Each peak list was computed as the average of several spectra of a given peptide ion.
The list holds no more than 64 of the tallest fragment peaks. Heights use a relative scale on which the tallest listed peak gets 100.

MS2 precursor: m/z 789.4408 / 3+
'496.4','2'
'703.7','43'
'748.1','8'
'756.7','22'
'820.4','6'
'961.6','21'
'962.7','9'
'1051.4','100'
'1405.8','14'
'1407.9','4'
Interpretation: KHPALSDIVPEDIDILNHLVK
Estimated probability: 0.60
Annotated peaks:
* 496.4 = y4
* 703.7 = y12(2+)
* 961.6 = b9
* 962.7 = b9 iso1
* 1051.4 = y19(2+)
* 1405.8 = y12

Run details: The specimen is from Plasmodium falciparum. Ions fragmented via CID. MS2 resolution: low (0.5 m/z tolerance).